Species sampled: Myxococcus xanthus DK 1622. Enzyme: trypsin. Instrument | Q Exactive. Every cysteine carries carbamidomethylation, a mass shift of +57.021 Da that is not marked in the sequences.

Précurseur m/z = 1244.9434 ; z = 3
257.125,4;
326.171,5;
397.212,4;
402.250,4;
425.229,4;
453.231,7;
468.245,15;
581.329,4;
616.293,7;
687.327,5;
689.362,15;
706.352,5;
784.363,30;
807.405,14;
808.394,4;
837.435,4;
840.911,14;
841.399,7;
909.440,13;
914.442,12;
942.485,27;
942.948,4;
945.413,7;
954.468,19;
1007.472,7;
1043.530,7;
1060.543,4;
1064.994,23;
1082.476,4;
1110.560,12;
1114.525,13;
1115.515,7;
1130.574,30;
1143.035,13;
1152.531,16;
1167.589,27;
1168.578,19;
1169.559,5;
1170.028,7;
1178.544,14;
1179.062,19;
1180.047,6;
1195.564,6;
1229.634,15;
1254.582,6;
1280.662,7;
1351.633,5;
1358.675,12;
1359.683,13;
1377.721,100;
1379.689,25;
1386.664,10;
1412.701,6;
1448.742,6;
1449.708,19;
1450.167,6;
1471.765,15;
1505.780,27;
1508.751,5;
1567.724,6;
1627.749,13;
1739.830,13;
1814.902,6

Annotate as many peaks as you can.
y(6) at 706.352, y(7) at 807.405, y(8) at 954.468, y(10) at 1110.560, y(11) at 1167.589, y(12) at 1280.662, y(13) at 1377.721, y(13)²⁺ at 689.362, y(14) at 1448.742, y(15) at 1505.780, b(4) at 453.231, b(5) at 616.293, b(6) at 687.327, b(8) at 945.413, b(9) at 1082.476, b(10) at 1195.564, b(12) at 1351.633, b(14) at 1567.724, b(14)²⁺ at 784.363, b(15)²⁺ at 840.911, b(16)²⁺ at 914.442, b(17)²⁺ at 942.948, b(18)²⁺ at 1007.472, b(19)²⁺ at 1064.994, b(20)²⁺ at 1114.525, b(21)²⁺ at 1143.035, b(22)²⁺ at 1178.544, y(13)-H2O at 1359.683, b(22)-H2O²⁺ at 1169.559

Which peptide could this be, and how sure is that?
  MALHYAEEHLGVTDIFGEDVGAPLGGVFTCTQGLK (prob. 0.99)

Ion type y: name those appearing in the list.
y6, y7, y8, y10, y11, y12, y13, y14 and y15.

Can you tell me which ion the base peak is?
The peak at m/z 1377.721 comes from y(13), that is, the last 13 residues (PLGGVFTCTQGLK), charge 1+.

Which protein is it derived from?
2-oxoisovalerate dehydrogenase complex, E1 component, beta subunit (MXAN_4565, Q1D3P0), residues 10 to 44.